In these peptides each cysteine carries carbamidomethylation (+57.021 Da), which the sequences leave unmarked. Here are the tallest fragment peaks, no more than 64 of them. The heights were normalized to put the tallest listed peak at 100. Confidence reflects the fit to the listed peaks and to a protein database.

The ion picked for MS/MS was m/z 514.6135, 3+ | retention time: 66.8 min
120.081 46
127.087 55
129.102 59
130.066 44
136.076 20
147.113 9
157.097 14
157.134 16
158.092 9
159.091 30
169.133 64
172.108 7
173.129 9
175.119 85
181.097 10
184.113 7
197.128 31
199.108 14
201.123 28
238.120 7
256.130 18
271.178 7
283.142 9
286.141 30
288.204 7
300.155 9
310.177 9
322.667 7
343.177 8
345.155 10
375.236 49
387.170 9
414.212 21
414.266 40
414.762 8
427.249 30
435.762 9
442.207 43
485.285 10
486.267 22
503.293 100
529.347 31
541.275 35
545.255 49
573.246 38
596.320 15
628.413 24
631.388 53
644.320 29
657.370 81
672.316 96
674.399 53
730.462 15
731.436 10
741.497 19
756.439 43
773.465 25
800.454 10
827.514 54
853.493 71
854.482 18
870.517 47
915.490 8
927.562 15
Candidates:
- MPTGWVPVK[+43.0058]QSLR | 0.90
PTMs: carbamylation on K9 | Chemical formula: C69H112N20O18S | Calculated mass: 1540.8184 Da | Matched intensity: 63% | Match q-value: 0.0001 | Precursor neutral mass: 1540.819 Da | Order not shown by the fragments: M1-P2, T3-G4
Peak identities: 158.092: y1-NH3, 159.091: imm W, 169.133: internal VP-CO, 173.129: internal SL-CO, 175.119: y1, 181.097: internal PT-H2O, 197.128: internal VP, 199.108: internal PT, 201.123: internal SL, 238.120: internal PTG-H2O, 256.130: internal PTG, 271.178: y2-NH3, 288.204: y2, 343.177: internal GWV, 345.155: internal TGW, 375.236: y3, 387.170: b4, 427.249: y7-NH3(2+), 435.762: y7(2+), 442.207: internal PTGW, 485.285: y4-H2O, 486.267: y4-NH3, 503.293: y4, 541.275: internal PTGWV, 545.255: a5, 573.246: b5, 644.320: a6, 657.370: y11(2+), 672.316: b6, 674.399: y5, 756.439: y6-NH3, 773.465: y6, 853.493: y7-NH3, 870.517: y7

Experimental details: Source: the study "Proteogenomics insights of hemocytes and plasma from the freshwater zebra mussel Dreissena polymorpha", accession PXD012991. Derived from Dreissena polymorpha. Digestion enzyme: trypsin. The spectra were recorded on Q Exactive.